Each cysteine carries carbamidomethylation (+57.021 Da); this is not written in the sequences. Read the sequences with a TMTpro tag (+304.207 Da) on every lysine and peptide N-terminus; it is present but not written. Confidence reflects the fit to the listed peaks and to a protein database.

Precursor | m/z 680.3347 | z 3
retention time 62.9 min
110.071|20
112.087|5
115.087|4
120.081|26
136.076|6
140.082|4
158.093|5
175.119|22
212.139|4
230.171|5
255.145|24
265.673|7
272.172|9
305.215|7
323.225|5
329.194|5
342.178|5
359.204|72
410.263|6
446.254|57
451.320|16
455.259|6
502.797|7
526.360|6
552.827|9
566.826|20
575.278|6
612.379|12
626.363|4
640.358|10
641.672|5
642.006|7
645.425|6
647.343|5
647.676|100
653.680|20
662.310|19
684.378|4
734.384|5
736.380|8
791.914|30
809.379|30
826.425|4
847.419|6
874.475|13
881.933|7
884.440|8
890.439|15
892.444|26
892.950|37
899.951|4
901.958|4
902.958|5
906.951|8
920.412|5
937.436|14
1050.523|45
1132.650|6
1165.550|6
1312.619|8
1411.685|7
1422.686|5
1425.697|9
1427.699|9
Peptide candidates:
* S(+79.97)RVFDLQFSTDSPR: 99%
Mods: phosphorylation on S1 | Monoisotopic mass: 2037.9846 Da | Precursor error: -1.1 ppm | Share of listed intensity explained: 62% | Protein match: Condensin complex subunit 2 (NCAPH, Q15003) | Species: Homo sapiens | Precursor neutral mass: 2037.982 Da | Order taken from the database: S1-R2, T10-D11
Assigned peaks: precursor-H3PO4³⁺ 647.676, y3 359.204, b5-H3PO4²⁺ 446.254, y9 1050.523, b11-H3PO4²⁺ 791.914, y7 809.379, imm F 120.081, y2-NH3 255.145, y1 175.119, b7-H3PO4²⁺ 566.826, y6 662.310, y8 937.436, b8-H3PO4²⁺ 640.358, y2 272.172, y11 1312.619, intact tag 305.215, b2-H3PO4²⁺ 265.673, b6-H3PO4²⁺ 502.797, y12 1411.685, y5 575.278, y10 1165.550, b7-H3PO4 1132.650, y8-NH3 920.412, y3-NH3 342.178, imm R-NH3 112.087, y1-NH3 158.093

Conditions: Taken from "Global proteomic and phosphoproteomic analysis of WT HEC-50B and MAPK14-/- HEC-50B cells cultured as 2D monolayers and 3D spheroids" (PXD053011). Species of origin: Homo sapiens. The sample was digested using trypsin. Spectra were acquired by HCD fragmentation; the instrument was Orbitrap Exploris 480.